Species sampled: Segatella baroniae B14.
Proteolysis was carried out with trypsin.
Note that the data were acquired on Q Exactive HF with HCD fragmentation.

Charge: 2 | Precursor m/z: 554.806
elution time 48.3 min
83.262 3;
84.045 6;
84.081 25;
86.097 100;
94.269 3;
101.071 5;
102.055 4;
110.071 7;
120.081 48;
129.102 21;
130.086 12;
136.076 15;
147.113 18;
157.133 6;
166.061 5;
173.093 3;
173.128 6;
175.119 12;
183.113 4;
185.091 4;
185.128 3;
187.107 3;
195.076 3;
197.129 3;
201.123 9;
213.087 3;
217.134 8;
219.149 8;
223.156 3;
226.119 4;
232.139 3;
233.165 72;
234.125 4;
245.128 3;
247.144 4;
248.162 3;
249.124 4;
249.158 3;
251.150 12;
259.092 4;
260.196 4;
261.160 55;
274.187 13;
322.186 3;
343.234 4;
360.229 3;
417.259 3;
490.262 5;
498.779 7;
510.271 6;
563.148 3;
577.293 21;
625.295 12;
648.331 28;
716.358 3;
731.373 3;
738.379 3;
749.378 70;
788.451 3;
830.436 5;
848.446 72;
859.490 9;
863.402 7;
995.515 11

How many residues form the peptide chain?
The peptide has 10 residues.

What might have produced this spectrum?
IFVTASSEVR (prob. 99%)

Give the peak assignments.
y1	175.119
y2	274.187
y4	490.262
y5	577.293
y6	648.331
y7	749.378
y8	848.446
y9	995.515
b2	261.160
b3	360.229
y7-H2O	731.373
y8-H2O	830.436
a2	233.165
internal TA	173.093
internal VT-CO	173.128
internal VT-H2O	183.113
internal VT	201.123
internal FV-CO	219.149
internal FV	247.144
Imm-E-H2O	84.045
Imm-L/I	86.097
Imm-E	102.055
Imm-F	120.081

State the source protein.
Cytidylate kinase (cmk, D8DVM4), residues 149 to 158.

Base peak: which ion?
The ion observed at m/z 86.097 is Imm-L/I. It represents the immonium ion of leucine or isoleucine.